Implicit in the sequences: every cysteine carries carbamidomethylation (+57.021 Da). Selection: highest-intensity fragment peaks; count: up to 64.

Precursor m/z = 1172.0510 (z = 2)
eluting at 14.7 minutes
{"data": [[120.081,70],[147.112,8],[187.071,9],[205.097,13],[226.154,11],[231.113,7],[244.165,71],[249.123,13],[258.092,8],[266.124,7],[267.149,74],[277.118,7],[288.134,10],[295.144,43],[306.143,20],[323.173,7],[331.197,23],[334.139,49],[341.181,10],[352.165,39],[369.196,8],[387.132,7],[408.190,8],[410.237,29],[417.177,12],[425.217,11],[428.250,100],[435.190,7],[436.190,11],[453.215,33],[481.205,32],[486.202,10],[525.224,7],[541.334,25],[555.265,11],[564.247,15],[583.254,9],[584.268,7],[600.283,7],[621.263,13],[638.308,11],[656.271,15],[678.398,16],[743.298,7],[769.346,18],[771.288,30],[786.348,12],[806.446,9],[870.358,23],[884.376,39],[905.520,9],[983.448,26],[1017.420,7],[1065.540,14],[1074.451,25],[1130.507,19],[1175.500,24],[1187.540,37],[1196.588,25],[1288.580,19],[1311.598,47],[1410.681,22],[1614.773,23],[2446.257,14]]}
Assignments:
- y1 +K, 147.11
- y2 +P, 244.17
- y3 +S, 331.20
- y4 +P, 428.25
- y5 +I, 541.33
- y6 +H, 678.40
- y7 +Q, 806.45
- y8 +V, 905.52
- y9 +C, 1065.54
- y10 +M, 1196.59
- y12 +VD, 1410.68
- y14 +GF, 1614.77
- b2 +FF, 295.14
- b3 +G, 352.17
- b4 +E, 481.21
- b7 +FTG, 786.35
- y2-H2O, 226.15
- y4-H2O, 410.24
- a2, 267.15
- a4, 453.22
- GE internal, 187.07
- FG internal, 205.10
- FT-H2O internal, 231.11
- FT internal, 249.12
- QH internal, 266.12
- EF internal, 277.12
- FTG-H2O internal, 288.13
- FTG internal, 306.14
- FGE internal, 334.14
- CVQH internal, 525.22
- immonium F, 120.08
Leading candidate: FFGEFTGFVDMCVQHIPSPK
Conf.: 0.99
Chemical formula: C109H155N25O29S2
Explained intensity: 61%
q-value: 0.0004
Measured neutral mass: 2342.087 Da

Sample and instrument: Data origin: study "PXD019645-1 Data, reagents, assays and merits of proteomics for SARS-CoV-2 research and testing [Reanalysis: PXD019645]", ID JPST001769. Peptides were produced with trypsin as the protease. Instrument of acquisition: Orbitrap Fusion Lumos.